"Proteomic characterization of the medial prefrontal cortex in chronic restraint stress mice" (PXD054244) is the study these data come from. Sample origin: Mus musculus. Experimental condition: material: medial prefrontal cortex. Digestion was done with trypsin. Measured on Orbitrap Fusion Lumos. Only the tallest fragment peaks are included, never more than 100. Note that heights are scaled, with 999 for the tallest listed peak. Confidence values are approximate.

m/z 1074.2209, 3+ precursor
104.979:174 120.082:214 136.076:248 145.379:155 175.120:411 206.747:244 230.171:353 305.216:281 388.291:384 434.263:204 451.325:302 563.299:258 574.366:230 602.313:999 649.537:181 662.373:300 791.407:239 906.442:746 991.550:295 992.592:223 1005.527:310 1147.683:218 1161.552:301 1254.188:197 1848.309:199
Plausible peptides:
1) (+304.21)-EEVEDVSSYLC(+57.02)TELDK(+304.21)IPMAQR 0.90
Chemical formula: C126[13C]14H228N30[15N]4O47S2; Explained intensity: 59%; Bonds covered: 9 of 21; Protein: C-Jun-amino-terminal kinase-interacting protein 3 (Mapk8ip3, Q9ESN9); Taxon: Mus musculus; Order taken from the database: S7-D15, K16-I17, P18-Q21
Fragment annotation: imm. Y at 136.076 | y1 at 175.120 | tag ion at 305.216 | b1 at 434.263 | b2 at 563.299 | y5 at 602.313 | b3 at 662.373 | b4 at 791.407 | b5 at 906.442 | b6 at 1005.527 | y7 at 1147.683 | b8-H2O at 1161.552